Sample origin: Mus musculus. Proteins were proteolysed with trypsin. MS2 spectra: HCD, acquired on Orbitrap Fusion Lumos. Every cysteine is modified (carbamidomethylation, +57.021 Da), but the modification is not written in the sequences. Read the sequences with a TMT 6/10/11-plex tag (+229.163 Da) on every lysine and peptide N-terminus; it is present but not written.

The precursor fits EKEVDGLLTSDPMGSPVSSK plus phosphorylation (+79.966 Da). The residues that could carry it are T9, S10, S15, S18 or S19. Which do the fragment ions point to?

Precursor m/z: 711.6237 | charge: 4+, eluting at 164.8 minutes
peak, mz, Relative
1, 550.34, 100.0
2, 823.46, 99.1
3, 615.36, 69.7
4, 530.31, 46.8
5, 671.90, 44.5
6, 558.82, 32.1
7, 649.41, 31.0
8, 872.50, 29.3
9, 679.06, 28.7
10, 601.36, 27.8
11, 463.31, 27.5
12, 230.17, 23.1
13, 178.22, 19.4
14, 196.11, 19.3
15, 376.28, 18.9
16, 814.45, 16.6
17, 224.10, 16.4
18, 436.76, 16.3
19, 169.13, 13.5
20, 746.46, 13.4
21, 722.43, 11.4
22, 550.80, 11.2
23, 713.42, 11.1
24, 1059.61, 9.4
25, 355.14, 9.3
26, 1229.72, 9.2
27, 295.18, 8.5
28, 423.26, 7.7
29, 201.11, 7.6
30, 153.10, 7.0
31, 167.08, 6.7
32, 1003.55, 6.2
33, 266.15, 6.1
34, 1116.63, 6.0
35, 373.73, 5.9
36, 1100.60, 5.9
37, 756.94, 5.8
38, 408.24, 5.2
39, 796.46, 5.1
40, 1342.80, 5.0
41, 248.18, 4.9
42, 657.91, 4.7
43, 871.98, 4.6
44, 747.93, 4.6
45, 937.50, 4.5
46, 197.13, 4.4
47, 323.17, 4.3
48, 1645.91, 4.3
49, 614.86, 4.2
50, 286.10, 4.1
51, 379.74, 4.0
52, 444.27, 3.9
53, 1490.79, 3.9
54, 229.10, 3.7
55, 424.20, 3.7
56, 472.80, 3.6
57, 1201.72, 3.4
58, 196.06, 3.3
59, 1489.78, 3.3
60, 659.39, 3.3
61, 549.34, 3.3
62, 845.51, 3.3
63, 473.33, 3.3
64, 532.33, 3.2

There is a fit between y3+ at 550.34, y4+ at 649.41 and y5+ at 746.46 and S15, and none between y3+ at 550.34, y4+ at 649.41 and y5+ at 746.46 and S18. S15 fits y2+ at 463.31, y3+ at 550.34 and y4+ at 649.41; the alternative, S19, fails to. With the modification on S15 there is a fit to b11++ at 823.46, b12++ at 871.98 and b13++ at 937.50; with it on S10 there is not. The answer is S15, corresponding to EKEVDGLLTSDPMGS(+79.97)PVSSK.

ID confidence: confident, 99%
What each peak is: 376.28 y1+, 463.31 y2+, 550.34 y3+, 649.41 y4+, 746.46 y5+, 373.73 y5++, 845.51 b3+, 423.26 b3++, 472.80 b4++, 1059.61 b5+, 530.31 b5++, 1116.63 b6+, 558.82 b6++, 1229.72 b7+, 615.36 b7++, 1342.80 b8+, 671.90 b8++, 722.43 b9++, 1645.91 b11+, 823.46 b11++, 871.98 b12++, 937.50 b13++, 532.33 y3-H2O+, 408.24 y6-H3PO4++, 872.50 y7-H3PO4+, 436.76 y7-H3PO4++, 1003.55 y8-H3PO4+, 1100.60 y9-H3PO4+, 550.80 y9-H3PO4++, 713.42 b9-H2O++, 756.94 b10-H2O++, 814.45 b11-H2O++, 1201.72 a7+, 169.13 PV-CO internal, 197.13 PV internal, 201.11 PM-CO internal, 229.10 PM internal, 230.17 cleaved tag